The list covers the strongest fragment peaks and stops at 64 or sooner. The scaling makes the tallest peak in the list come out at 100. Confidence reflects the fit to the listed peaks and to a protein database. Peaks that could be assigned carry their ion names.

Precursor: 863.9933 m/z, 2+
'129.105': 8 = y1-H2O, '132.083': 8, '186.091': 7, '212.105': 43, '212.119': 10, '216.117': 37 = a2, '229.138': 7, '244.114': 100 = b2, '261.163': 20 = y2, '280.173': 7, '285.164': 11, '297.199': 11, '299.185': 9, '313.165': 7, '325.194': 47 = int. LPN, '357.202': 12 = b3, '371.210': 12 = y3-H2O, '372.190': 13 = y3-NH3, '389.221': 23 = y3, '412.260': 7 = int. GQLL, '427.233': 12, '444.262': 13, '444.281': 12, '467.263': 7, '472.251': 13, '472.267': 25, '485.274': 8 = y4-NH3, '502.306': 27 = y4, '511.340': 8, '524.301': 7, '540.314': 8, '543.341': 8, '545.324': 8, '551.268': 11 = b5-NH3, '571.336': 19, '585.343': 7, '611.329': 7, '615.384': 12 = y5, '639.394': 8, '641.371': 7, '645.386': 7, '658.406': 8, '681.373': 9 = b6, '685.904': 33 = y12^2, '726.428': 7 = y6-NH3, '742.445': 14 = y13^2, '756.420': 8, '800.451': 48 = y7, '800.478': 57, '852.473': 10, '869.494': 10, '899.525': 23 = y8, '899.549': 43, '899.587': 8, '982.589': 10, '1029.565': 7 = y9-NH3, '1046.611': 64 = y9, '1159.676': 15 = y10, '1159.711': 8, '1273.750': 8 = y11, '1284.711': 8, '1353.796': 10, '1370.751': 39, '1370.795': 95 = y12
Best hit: GWLPNLFVGQLLQNK
ID confidence: 99%
Modified residues: none | Formula: C82H127N21O20 | Monoisotopic mass: 1725.9566 Da | Explained intensity: 56% | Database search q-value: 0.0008 | Precursor neutral mass: 1725.972 Da | Order taken from the database: G1-W2, G9-Q10, N14-K15

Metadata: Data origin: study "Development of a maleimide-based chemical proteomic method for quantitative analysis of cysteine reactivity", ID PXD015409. Sample: Chlamydomonas reinhardtii. Sample details: strain: CC-2895 6145c mt-; genotype: wild type; material: cells; medium: Tris-acetate-phosphate (TAP); time: mid-log phase; treatment: N-propargylmaleimide labelling. The proteins underwent trypsin digestion. MS used: TripleTOF 5600.